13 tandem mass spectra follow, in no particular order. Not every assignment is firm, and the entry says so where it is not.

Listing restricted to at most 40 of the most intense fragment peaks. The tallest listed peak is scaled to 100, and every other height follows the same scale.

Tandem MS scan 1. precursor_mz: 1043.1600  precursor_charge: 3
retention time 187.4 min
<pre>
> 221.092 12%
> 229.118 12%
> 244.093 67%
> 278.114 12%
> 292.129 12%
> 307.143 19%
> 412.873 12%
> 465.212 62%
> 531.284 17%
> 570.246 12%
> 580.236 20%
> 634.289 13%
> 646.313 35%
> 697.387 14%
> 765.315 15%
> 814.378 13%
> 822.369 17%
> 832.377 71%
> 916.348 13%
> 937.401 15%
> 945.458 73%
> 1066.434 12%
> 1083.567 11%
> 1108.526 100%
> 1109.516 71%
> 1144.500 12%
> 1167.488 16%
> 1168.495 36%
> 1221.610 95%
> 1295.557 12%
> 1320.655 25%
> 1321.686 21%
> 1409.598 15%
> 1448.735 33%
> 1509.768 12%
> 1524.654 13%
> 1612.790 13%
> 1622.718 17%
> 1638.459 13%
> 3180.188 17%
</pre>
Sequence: (+42.01)-MKTHNTC(+57.02)KAEGSEYQVLYIADDNEIR
Certainty: 90%
Backbone bonds with an ion: 8 of 25; Precursor neutral mass: 3126.458 Da
Assignments:
| m/z | ion |
|---|---|
| 244.093 | internal NE |
| 292.129 | internal YQ |
| 531.284 | y4 |
| 646.313 | y5 |
| 814.378 | y7-H2O |
| 832.377 | y7 |
| 945.458 | y8 |
| 1108.526 | y9 |
| 1221.610 | y10 |
| 1320.655 | y11 |
| 1448.735 | y12 |

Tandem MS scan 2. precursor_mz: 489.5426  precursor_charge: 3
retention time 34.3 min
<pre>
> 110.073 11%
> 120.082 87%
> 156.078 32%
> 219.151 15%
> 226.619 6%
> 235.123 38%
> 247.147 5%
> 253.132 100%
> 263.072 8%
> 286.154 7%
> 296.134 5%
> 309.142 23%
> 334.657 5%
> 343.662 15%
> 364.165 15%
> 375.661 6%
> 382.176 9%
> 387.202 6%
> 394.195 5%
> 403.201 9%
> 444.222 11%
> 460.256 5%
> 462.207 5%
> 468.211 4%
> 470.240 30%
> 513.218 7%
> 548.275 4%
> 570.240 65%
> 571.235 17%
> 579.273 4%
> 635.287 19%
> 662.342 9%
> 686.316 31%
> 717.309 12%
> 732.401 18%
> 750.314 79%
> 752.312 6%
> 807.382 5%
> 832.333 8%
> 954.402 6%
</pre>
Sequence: RETTM(+15.99)DFGMEPH
Certainty: 99%
Backbone bonds with an ion: 9 of 11; Precursor neutral mass: 1465.606 Da
Assignments:
| m/z | ion |
|---|---|
| 110.073 | imm(H) |
| 120.082 | imm(F) |
| 156.078 | y1 |
| 235.123 | y2-H2O |
| 253.132 | y2 |
| 263.072 | internal M(+15.99)D |
| 286.154 | b2 |
| 309.142 | b5-H2O^2 |
| 364.165 | y3-H2O |
| 375.661 | b6^2 |
| 382.176 | y3 |
| 387.202 | b3 |
| 468.211 | p-CH4SO^3 |
| 470.240 | b4-H2O |
| 513.218 | y4 |
| 570.240 | y5 |
| 635.287 | b5 |
| 686.316 | b6-CH4SO |
| 717.309 | y6 |
| 750.314 | b6 |
| 832.333 | y7 |
| 954.402 | b8 |

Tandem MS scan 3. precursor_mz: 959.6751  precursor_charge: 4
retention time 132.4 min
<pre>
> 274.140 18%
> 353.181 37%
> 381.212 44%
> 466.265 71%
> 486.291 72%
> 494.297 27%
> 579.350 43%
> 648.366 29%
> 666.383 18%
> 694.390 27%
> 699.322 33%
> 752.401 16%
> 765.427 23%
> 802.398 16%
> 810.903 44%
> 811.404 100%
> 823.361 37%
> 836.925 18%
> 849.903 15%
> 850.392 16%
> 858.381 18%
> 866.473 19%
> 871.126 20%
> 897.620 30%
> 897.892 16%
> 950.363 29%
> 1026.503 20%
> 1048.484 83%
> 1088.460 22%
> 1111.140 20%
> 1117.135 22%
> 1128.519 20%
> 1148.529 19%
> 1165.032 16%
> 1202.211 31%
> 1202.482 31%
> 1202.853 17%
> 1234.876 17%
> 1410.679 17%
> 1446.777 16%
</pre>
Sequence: LC(+57.02)GC(+57.02)YSVSSVLPGC(+57.02)AQ(+0.98)PWNHGETFTC(+57.02)TAAHPELK
Certainty: 50%
Close rivals: LC(+57.02)GC(+57.02)YSVSSVLPGC(+57.02)AQPWNHGETFTC(+57.02)TAAHPELK at M+1 (5%)
Precursor neutral mass: 3834.671 Da
Assignments for the first candidate:
| m/z | ion |
|---|---|
| 274.140 | internal SVS |
| 486.291 | y4 |
| 694.390 | y6 |
| 699.322 | y18^3 |
| 765.427 | y7 |
| 849.903 | y15^2 |
| 866.473 | y8 |
| 1026.503 | y9 |
| 1048.484 | y18^2 |
| 1148.529 | y20^2 |

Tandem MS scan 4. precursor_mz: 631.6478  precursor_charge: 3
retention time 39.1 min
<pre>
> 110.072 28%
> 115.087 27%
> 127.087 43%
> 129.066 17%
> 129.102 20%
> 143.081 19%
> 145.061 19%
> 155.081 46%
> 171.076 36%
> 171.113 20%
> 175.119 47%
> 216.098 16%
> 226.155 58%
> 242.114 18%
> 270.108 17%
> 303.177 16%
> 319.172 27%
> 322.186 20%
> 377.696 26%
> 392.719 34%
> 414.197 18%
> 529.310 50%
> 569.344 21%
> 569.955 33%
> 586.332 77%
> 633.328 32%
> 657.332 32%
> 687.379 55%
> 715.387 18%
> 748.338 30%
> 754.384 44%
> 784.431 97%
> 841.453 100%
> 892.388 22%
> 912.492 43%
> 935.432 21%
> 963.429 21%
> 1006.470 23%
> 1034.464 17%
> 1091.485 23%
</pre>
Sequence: (+43.01)-ERGPPGESGAAGPTGPIGSR
Certainty: 99%
Backbone bonds with an ion: 10 of 19; Precursor neutral mass: 1891.922 Da
Assignments:
| m/z | ion |
|---|---|
| 115.087 | internal AA-CO |
| 127.087 | internal GP-CO |
| 129.066 | internal GA |
| 143.081 | internal AA |
| 145.061 | a1 |
| 155.081 | internal GP |
| 171.113 | internal IG |
| 175.119 | y1 |
| 216.098 | internal SGA |
| 319.172 | y3 |
| 392.719 | y8^2 |
| 529.310 | y5 |
| 586.332 | y6 |
| 657.332 | y15^2 |
| 687.379 | y7 |
| 748.338 | b7-H2O |
| 754.384 | y17^2 |
| 784.431 | y8 |
| 841.453 | y9 |
| 892.388 | b9-H2O |
| 912.492 | y10 |
| 963.429 | b10-H2O |
| 1034.464 | b11-H2O |
| 1091.485 | b12-H2O |

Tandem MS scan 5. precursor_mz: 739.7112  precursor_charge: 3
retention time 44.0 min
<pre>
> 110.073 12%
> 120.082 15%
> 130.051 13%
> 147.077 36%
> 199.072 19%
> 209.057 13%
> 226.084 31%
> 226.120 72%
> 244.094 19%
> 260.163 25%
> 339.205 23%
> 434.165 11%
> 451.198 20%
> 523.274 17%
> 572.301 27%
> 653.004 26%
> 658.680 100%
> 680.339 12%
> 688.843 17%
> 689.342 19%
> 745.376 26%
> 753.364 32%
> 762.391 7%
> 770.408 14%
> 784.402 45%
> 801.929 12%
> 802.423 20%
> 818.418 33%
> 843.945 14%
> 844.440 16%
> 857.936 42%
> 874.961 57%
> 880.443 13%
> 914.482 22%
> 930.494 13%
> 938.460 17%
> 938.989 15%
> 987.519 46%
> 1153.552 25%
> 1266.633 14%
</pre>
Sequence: ENPQLLQQISQHQEHFIQ
Certainty: 99%
Backbone bonds with an ion: 9 of 17; Precursor neutral mass: 2216.112 Da
Assignments:
| m/z | ion |
|---|---|
| 110.073 | imm(H) |
| 120.082 | imm(F) |
| 130.051 | y1-NH3 |
| 147.077 | y1 |
| 226.084 | b2-H2O |
| 226.120 | internal PQ |
| 244.094 | b2 |
| 260.163 | y2 |
| 339.205 | internal PQL |
| 451.198 | b4-H2O |
| 658.680 | y16^3 |
| 688.843 | y11-H2O^2 |
| 689.342 | y11-NH3^2 |
| 753.364 | y12-NH3^2 |
| 818.418 | y13^2 |
| 874.961 | y14^2 |
| 938.460 | y7 |
| 938.989 | y15^2 |
| 987.519 | y16^2 |
| 1153.552 | y9 |
| 1266.633 | y10 |

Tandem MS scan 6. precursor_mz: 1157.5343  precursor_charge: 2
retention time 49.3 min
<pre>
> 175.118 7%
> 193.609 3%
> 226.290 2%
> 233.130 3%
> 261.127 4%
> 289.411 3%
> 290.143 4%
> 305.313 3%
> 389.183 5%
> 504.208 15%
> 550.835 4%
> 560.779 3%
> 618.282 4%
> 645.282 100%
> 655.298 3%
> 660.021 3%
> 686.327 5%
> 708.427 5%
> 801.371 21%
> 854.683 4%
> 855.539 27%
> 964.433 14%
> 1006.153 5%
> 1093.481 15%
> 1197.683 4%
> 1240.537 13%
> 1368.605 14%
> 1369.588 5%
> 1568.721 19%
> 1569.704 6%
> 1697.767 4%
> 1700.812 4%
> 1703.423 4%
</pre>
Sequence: M(+15.99)LQDLESLQFEYGVPEEDR
Certainty: 99%
Backbone bonds with an ion: 13 of 18; Precursor neutral mass: 2313.054 Da
Assignments:
| m/z | ion |
|---|---|
| 175.118 | y1 |
| 233.130 | a2 |
| 261.127 | b2 |
| 290.143 | y2 |
| 389.183 | b3 |
| 504.208 | b4 |
| 645.282 | y5 |
| 801.371 | y7 |
| 964.433 | y8 |
| 1093.481 | y9 |
| 1240.537 | y10 |
| 1368.605 | y11 |
| 1568.721 | y13 |
| 1697.767 | y14 |

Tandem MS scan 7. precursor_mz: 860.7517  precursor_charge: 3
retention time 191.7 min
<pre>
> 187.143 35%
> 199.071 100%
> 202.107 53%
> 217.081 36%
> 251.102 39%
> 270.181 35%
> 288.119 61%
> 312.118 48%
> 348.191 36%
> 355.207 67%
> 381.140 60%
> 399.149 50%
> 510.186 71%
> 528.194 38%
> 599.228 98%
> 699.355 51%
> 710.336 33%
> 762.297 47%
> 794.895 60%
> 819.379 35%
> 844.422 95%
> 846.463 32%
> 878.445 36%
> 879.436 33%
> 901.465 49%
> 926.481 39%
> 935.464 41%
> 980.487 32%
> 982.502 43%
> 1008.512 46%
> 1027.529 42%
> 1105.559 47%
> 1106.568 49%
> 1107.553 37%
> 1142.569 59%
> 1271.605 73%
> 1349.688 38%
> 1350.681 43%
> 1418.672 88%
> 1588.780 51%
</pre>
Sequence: QEASEAYLVGLFEDTNLC(+57.02)AIHAK at M+1
Certainty: 70%
Close rivals: Q(+0.98)EASEAYLVGLFEDTNLC(+57.02)AIHAK (15%)
Precursor neutral mass: 2579.233 Da (M+1 peak)
Assignments for the first candidate:
| m/z | ion |
|---|---|
| 199.071 | internal SE-H2O |
| 217.081 | internal SE |
| 270.181 | internal LVG |
| 288.119 | internal EAS |
| 312.118 | b3-NH3 |
| 348.191 | internal AYL |
| 355.207 | y3 |
| 399.149 | b4-NH3 |
| 528.194 | b5-NH3 |
| 599.228 | b6-NH3 |
| 699.355 | y6 |
| 762.297 | b7-NH3 |
| 794.895 | y14^2 |
| 844.422 | y15^2 |
| 926.481 | y8 |
| 982.502 | y17^2 |
| 1027.529 | y9 |
| 1142.569 | y10 |
| 1271.605 | y11 |
| 1418.672 | y12 |
| 1588.780 | y14 |

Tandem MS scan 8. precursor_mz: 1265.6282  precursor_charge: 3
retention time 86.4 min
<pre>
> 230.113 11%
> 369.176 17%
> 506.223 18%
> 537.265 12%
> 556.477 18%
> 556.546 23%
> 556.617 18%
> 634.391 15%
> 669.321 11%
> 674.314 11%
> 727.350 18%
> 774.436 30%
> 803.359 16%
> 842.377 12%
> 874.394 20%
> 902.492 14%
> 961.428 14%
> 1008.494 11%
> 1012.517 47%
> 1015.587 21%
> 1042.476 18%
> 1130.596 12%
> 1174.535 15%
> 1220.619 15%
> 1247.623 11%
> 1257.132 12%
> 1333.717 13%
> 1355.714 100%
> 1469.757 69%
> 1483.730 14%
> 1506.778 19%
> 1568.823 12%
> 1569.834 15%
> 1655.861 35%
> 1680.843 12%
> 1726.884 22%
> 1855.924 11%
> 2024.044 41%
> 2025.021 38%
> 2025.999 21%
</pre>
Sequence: (+43.01)-TMALSTDYALRTGAFEPAEASVNPQDLQGSLQELK
Certainty: 90%
Backbone bonds with an ion: 11 of 34; Precursor neutral mass: 3793.863 Da
Assignments:
| m/z | ion |
|---|---|
| 230.113 | internal TGA |
| 369.176 | internal PAEA |
| 774.436 | y7 |
| 902.492 | y8 |
| 1012.517 | y19^2 |
| 1015.587 | y9 |
| 1130.596 | y10 |
| 1355.714 | y12 |
| 1469.757 | y13 |
| 1568.823 | y14 |
| 1569.834 | y14+i |
| 1655.861 | y15 |
| 1726.884 | y16 |
| 1855.924 | y17 |
| 2024.044 | y19 |

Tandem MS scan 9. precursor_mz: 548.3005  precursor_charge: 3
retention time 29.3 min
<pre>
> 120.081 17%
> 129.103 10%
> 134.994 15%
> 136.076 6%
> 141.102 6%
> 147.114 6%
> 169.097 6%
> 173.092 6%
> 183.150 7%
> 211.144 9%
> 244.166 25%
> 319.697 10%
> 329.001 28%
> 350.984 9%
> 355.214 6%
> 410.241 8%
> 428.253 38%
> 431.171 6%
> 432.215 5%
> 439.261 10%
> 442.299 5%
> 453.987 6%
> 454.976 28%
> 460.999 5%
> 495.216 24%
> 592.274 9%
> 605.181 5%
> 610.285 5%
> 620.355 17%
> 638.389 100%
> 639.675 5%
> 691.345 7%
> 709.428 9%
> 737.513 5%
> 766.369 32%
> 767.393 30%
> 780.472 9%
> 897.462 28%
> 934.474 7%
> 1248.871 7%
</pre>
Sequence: VGPAEGPTGPAAPLPSPK
Certainty: 90%
Backbone bonds with an ion: 7 of 17; Precursor neutral mass: 1641.880 Da
Assignments:
| m/z | ion |
|---|---|
| 129.103 | a2 |
| 141.102 | internal PA-CO |
| 147.114 | y1 |
| 169.097 | internal PA |
| 183.150 | internal PL-CO |
| 211.144 | internal PL |
| 244.166 | y2 |
| 319.697 | y6^2 |
| 355.214 | y7^2 |
| 410.241 | y4-H2O |
| 428.253 | y4 |
| 439.261 | y9^2 |
| 638.389 | y6 |
| 691.345 | b8-H2O |
| 709.428 | y7 |
| 766.369 | b9 |
| 780.472 | y8 |
| 934.474 | b11 |

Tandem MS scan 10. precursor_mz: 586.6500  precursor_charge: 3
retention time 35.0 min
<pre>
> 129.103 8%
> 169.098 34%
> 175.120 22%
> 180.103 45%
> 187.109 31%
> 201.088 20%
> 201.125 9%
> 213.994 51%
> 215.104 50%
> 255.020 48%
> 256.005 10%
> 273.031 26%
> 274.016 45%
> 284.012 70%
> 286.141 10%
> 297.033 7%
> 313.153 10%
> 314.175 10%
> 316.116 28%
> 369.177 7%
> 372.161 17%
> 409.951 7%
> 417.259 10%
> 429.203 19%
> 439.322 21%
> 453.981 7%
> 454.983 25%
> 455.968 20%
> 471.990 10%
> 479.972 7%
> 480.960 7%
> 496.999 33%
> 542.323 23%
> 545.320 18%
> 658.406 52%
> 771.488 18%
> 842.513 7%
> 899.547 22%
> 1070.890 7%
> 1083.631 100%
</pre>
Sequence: VDAELM(+15.99)PSGAILQNKR
Certainty: 99%
Backbone bonds with an ion: 9 of 15; Precursor neutral mass: 1756.928 Da
Assignments:
| m/z | ion |
|---|---|
| 175.120 | y1 |
| 187.109 | a2 |
| 215.104 | b2 |
| 286.141 | b3 |
| 313.153 | internal PSGA |
| 314.175 | internal AEL |
| 316.116 | internal DAE |
| 417.259 | y3 |
| 429.203 | internal DAEL |
| 542.323 | y10^2 |
| 545.320 | y4 |
| 658.406 | y5 |
| 771.488 | y6 |
| 899.547 | y8 |
| 1083.631 | y10 |

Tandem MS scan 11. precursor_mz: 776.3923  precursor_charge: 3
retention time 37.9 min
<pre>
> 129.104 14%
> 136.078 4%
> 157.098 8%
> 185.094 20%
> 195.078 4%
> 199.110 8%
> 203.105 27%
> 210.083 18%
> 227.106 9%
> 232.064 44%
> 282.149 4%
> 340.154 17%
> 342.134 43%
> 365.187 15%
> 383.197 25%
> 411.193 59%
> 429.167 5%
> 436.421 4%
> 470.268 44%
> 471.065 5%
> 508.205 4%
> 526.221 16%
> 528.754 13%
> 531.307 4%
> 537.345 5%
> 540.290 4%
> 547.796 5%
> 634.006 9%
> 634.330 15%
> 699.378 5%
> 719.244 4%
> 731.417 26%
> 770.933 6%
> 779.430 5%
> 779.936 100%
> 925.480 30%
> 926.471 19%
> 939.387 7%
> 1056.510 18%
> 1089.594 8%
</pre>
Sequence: (+43.01)-AEPSPEDPPPTLKPETQPPEK
Certainty: 60%
Precursor neutral mass: 2326.155 Da
Assignments:
| m/z | ion |
|---|---|
| 129.104 | y1-H2O |
| 470.268 | y4 |
| 699.378 | y6 |
| 770.933 | y14-H2O^2 |
| 779.936 | y14^2 |
| 925.480 | y8 |

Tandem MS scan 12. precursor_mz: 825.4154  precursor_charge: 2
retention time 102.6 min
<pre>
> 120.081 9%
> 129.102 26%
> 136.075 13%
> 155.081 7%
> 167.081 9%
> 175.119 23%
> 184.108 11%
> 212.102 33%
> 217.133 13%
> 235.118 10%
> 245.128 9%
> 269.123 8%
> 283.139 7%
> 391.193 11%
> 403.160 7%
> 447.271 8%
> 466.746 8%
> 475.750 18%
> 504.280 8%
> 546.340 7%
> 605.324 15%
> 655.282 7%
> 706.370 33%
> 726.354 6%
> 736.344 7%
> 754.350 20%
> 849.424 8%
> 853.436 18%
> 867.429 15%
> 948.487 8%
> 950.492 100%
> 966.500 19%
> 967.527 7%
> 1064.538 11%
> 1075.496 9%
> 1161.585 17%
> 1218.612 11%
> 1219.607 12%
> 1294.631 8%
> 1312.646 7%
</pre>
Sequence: (+43.01)-VSTTGPNPFTTLTDR
Certainty: 90%
Backbone bonds with an ion: 10 of 14; Precursor neutral mass: 1648.816 Da
Assignments:
| m/z | ion |
|---|---|
| 120.081 | imm(F) |
| 155.081 | internal GP |
| 175.119 | y1 |
| 212.102 | b2-H2O |
| 217.133 | internal PF-CO |
| 245.128 | internal PF |
| 269.123 | internal GPN |
| 391.193 | y3 |
| 466.746 | y8-H2O^2 |
| 475.750 | y8^2 |
| 504.280 | y4 |
| 605.324 | y5 |
| 706.370 | y6 |
| 853.436 | y7 |
| 950.492 | y8 |
| 1064.538 | y9 |
| 1161.585 | y10 |
| 1218.612 | y11 |
| 1219.607 | y11+i |

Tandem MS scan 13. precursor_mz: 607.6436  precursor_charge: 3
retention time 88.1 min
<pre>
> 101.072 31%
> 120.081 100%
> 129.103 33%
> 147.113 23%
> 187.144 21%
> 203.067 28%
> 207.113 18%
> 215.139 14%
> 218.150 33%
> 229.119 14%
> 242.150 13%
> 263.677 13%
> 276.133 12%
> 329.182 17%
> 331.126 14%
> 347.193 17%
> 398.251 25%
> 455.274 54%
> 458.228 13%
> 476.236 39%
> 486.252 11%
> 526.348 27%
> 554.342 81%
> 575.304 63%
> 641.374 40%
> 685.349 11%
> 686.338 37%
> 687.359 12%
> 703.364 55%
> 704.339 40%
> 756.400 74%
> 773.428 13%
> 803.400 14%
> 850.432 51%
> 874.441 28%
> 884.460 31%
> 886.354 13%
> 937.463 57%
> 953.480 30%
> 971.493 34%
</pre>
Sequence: RLQGVSDQSFQVEEAK
Certainty: 99%
Backbone bonds with an ion: 13 of 15; Precursor neutral mass: 1819.909 Da
Assignments:
| m/z | ion |
|---|---|
| 101.072 | imm(Q) |
| 120.081 | imm(F) |
| 129.103 | y1-H2O |
| 147.113 | y1 |
| 203.067 | internal SD |
| 218.150 | y2 |
| 229.119 | internal VE |
| 242.150 | internal LQ |
| 276.133 | internal FQ |
| 329.182 | y3-H2O |
| 331.126 | internal SDQ |
| 347.193 | y3 |
| 398.251 | b3 |
| 455.274 | b4 |
| 458.228 | y4-H2O |
| 476.236 | y4 |
| 486.252 | b9^2 |
| 526.348 | a5 |
| 554.342 | b5 |
| 575.304 | y5 |
| 641.374 | b6 |
| 685.349 | y6-H2O |
| 686.338 | y6-NH3 |
| 703.364 | y6 |
| 756.400 | b7 |
| 850.432 | y7 |
| 884.460 | b8 |
| 937.463 | y8 |
| 953.480 | b9-H2O |
| 971.493 | b9 |

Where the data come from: The specimen is from Homo sapiens. Fragmentation: HCD.